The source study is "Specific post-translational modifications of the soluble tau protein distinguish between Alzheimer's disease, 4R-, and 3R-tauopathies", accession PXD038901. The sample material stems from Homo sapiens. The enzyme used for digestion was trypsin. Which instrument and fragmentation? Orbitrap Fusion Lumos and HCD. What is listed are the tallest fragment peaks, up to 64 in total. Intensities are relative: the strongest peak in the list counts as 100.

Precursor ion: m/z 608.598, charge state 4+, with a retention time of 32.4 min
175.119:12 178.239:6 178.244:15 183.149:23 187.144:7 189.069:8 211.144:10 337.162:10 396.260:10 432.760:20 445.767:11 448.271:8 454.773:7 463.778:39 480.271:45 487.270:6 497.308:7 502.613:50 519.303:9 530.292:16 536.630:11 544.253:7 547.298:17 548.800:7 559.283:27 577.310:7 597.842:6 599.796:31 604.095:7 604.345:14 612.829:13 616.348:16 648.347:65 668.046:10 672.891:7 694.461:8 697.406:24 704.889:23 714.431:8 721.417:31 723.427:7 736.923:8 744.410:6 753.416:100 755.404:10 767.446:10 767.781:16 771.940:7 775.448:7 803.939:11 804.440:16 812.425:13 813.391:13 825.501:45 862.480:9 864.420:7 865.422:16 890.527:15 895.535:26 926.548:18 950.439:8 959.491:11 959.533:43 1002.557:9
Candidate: MGLKGPLKTPIAAGHPSM[Oxidation]NLLLR (confidence 99%)
Mods: oxidation on M18; Chemical formula: C108H187N31O28S2; Calculated mass: 2430.3603 Da; Intensity explained: 73%; Bonds covered: 16 of 22; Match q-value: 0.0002; Order not shown by the fragments: L3-K4, P6-L7, M18-L22
Assignments:
- y1, 175.119
- int PL-CO, 183.149
- b2, 189.069
- int PL, 211.144
- int AAGH, 337.162
- int LKGP, 396.260
- y8-CH4SO++, 448.271
- b9-H2O++, 454.773
- b9++, 463.778
- y8++, 480.271
- b5, 487.270
- y14+++, 502.613
- int PIAAGH, 547.298
- y9++, 548.800
- y10++, 577.310
- precursor-H2O++++, 604.095
- precursor-NH3++++, 604.345
- y11++, 612.829
- y12-CH4SO++, 616.348
- y12++, 648.347
- y19+++, 668.046
- y13-CH4SO++, 672.891
- b7, 697.406
- y13++, 704.889
- y14-CH4SO++, 721.417
- b15++, 736.923
- y14-H2O++, 744.410
- y14++, 753.416
- y22+++, 767.446
- y22+++ isotope, 767.781
- y15-CH4SO++, 771.940
- y6, 775.448
- y15++, 803.939
- y15++ isotope, 804.440
- b8, 825.501
- y7, 862.480
- y8-CH4SO, 895.535
- b9, 926.548
- y8, 959.533